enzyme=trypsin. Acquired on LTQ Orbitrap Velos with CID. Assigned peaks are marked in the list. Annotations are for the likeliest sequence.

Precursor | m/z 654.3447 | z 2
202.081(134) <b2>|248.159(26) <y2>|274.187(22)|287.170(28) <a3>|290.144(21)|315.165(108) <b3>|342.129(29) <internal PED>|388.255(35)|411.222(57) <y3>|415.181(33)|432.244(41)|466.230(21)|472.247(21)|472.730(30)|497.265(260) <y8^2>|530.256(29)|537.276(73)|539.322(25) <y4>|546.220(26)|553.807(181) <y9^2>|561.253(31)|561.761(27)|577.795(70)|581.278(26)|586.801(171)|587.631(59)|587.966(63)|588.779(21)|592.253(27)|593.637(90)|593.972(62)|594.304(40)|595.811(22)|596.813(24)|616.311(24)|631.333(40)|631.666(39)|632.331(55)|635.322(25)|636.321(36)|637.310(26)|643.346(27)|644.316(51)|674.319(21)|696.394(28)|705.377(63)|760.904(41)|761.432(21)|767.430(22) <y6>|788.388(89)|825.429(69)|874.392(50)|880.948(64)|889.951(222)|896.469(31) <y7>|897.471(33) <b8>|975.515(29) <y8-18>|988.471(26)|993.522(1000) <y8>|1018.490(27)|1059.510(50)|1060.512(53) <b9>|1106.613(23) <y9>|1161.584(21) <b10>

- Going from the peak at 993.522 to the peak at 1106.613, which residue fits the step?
  The gap amounts to 113.091; the matching residue is leucine or isoleucine (L/I) at residue mass 113.084.

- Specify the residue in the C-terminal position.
  K = lysine.

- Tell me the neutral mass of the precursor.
  The m/z less the proton mass (1.00728), all multiplied by 2, is 1306.675 Da.

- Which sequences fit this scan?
  1. SNIPEDLKYTK, 0.99

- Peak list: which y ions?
  y2, y3, y4, y6, y7, y8 and y9.

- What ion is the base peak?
  The signal at m/z 993.522 is annotated y8: the last 8 residues (PEDLKYTK), charge 1+.

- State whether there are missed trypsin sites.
  Count: 1. Location: after K8.